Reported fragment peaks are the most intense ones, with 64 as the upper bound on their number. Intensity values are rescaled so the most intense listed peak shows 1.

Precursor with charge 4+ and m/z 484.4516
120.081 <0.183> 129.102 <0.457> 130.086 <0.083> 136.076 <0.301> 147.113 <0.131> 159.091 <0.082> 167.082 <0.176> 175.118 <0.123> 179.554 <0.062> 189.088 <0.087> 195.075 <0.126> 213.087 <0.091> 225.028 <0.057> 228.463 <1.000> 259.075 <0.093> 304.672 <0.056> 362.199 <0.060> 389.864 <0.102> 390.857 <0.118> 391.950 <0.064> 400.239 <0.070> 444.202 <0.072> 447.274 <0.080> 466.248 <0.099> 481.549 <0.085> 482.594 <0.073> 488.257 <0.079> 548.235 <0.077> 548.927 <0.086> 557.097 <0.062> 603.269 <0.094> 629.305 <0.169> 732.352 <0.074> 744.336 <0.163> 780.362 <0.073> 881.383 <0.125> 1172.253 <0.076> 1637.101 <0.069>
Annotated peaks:
y1: 175.118
y3: 466.248
y4: 629.305
y5: 744.336
y6: 881.383
y10+++: 481.549
b2-CH4SO: 213.087
b2-H2O: 259.075
immonium Y: 136.076
immonium W: 159.091
Best match: EM(ox)SETHHWHDYQYR (confidence 90%)
Modifications: oxidation on M2
Chemical formula: C84H111N25O27S
Cleavages seen: 6 of 13
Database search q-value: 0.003
From protein: Protein SERAC1 (SERAC1, Q96JX3)
Position in protein: 154-167
Organism: Homo sapiens
Neutral mass: 1933.777 Da
Residues the ladder does not order: E1-E4, T5-W8, Q12-Y13

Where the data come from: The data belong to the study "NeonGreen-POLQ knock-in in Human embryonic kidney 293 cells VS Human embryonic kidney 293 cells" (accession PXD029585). Taxonomy: Homo sapiens. Sample details: strain: HEK-293T; material: nuclear extract; extract: mNeonGreen-Trap immunoprecipitation. enzyme=trypsin. Spectra were acquired by HCD fragmentation; the instrument was Orbitrap Exploris 480.